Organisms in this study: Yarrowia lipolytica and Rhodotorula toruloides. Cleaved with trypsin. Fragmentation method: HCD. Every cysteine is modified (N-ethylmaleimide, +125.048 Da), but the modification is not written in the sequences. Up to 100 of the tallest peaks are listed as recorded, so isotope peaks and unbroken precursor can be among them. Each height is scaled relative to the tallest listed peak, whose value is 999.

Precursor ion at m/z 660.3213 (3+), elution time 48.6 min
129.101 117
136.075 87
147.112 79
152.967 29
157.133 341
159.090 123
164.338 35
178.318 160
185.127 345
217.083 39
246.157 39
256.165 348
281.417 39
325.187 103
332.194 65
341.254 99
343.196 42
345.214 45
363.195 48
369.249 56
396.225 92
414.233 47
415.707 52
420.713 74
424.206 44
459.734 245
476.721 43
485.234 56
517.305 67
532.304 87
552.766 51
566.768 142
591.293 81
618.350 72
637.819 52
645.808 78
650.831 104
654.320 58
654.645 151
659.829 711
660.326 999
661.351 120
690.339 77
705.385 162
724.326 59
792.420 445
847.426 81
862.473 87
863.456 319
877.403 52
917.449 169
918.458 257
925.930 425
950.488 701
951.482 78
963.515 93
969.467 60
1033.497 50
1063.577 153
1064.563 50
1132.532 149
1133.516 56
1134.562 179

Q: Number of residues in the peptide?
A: 16 residues.

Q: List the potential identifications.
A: KPLRDDDEYWESLANK (0.99)

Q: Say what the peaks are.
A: 129.101 [y1-18], 136.075 [imm(Y)], 147.112 [y1], 159.090 [imm(W)], 332.194 [y3], 363.195 [b6^2+], 415.707 [y7-17^2+], 420.713 [b7^2+], 476.721 [b8-17^2+], 485.234 [b8^2+], 532.304 [y5], 566.768 [b9^2+], 654.320 [parent-18^3+], 654.645 [parent-17^3+], 724.326 [b11^2+], 847.426 [y7], 877.403 [y14^2+], 925.930 [y15^2+], 969.467 [b8], 1132.532 [b9]
Looks chimeric with: LAALSASSTGLTAR [z=2] - 185.127 [b2], 246.157 [y2], 256.165 [b3], 369.249 [b4], 517.305 [y5], 705.385 [y7], 792.420 [y8], 863.456 [y9], 950.488 [y10], 1063.577 [y11]